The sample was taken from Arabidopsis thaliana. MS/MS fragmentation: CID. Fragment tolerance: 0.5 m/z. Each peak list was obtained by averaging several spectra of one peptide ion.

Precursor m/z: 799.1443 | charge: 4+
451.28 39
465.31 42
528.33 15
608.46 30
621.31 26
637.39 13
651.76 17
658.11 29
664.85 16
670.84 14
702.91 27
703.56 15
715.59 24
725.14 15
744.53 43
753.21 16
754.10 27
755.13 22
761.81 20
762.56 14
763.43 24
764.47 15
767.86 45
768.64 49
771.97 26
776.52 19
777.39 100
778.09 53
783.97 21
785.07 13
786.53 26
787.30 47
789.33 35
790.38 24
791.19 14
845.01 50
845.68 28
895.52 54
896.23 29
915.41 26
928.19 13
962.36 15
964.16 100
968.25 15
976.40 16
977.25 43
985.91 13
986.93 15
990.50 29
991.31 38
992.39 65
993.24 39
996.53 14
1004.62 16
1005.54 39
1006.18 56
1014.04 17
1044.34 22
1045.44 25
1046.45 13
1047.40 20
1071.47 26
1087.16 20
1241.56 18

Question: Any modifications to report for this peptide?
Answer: Yes, the peptide is modified: an iTRAQ 8-plex tag on the N-terminus, carbamidomethylation on C1, carbamidomethylation on C4, carbamidomethylation on C12, carbamidomethylation on C15, an iTRAQ 8-plex tag on K18 and an iTRAQ 8-plex tag on K19.

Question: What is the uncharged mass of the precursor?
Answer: 3192.548 Da, where the mass equals 4 times (m/z − 1.00728).

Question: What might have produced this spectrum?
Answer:
* [+304.2054]-C[+57.0215]PYC[+57.0215]EGLGYTVC[+57.0215]DVC[+57.0215]DGK[+304.2054]K[+304.2054], 0.99

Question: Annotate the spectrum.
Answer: 451.28 [y(1) +K[+304.2054]] | 608.46 [y(5)++] | 658.11 [y(6)++ +V] | 715.59 [y(7)++ +D] | 845.01 [y(9)++ +VC[+57.0215]] | 895.52 [y(10)++ +T] | 977.25 [y(11)++ +Y] | 1005.54 [y(12)++ +G] | 670.84 [y(12)+++] | 465.31 [b(1) +[+304.2054]-C[+57.0215]] | 1071.47 [b(6)] | 1241.56 [b(8) +LG] | 702.91 [b(9)++ +Y] | 744.53 [b(10)-H2O++]

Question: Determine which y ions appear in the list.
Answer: y1, y5, y6, y7, y9, y10, y11 and y12.

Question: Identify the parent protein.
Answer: Protein disulfide isomerase pTAC5, chloroplastic (PTAC5, A1A6M1), residues 367 to 385.

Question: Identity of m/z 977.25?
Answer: That peak, m/z 977.25, is y(11)++: the last 11 residues (YTVCDVCDGKK), charge 2+.

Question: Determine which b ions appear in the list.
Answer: b1, b6, b8 and b9.